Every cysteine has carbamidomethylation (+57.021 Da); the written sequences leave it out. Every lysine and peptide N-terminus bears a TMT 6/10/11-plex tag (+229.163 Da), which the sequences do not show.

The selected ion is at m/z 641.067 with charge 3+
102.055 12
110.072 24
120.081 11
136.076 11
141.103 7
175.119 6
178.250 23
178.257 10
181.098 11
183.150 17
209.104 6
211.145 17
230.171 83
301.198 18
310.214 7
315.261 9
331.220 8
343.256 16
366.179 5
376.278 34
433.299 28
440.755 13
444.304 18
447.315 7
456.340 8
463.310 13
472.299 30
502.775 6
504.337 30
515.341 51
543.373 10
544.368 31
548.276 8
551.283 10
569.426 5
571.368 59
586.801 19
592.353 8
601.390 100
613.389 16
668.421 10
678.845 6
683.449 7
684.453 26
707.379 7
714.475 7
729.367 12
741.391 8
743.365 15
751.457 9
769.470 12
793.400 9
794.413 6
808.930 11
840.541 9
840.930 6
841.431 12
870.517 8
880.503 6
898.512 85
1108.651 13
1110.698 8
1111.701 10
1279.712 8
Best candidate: LEVPTEPLVIPAGK, high
Mods: only the fixed ones
Formula: C84[13C]8H155N17[15N]2O24
Explained intensity: 57%
Bonds covered: 12 of 13
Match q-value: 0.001
Protein match: DUF881 domain-containing protein (Dhaf_0147, B8FZD2)
Residues: 209-222
Organism: Desulfitobacterium hafniense
Peak annotations: 376.278 = y1 +K, 433.299 = y2 +G, 504.337 = y3 +A, 601.390 = y4 +P, 301.198 = y4²⁺, 714.475 = y5 +I, 343.256 = b1 +L, 472.299 = b2 +E, 571.368 = b3 +V, 668.421 = b4 +P, 769.470 = b5 +T, 898.512 = b6 +E, 1108.651 = b8 +PL, 751.457 = b5-H2O, 880.503 = b6-H2O, 315.261 = a1, 444.304 = a2, 543.373 = a3, 870.517 = a6, 183.150 = int. PL-CO, 211.145 = int. PL, 310.214 = int. PLV, 102.055 = immonium E, 230.171 = tag ion

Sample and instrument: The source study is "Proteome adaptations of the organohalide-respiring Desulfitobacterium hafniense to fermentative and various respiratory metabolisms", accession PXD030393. Species of origin: Desulfitobacterium hafniense DCB-2. Sample conditions: strain: DCB-2; material: cells; extract: OFF-Gel peptide fraction; fraction: 02. Proteolysis was carried out with trypsin. Spectra were acquired by HCD fragmentation; the instrument was Orbitrap Fusion Lumos.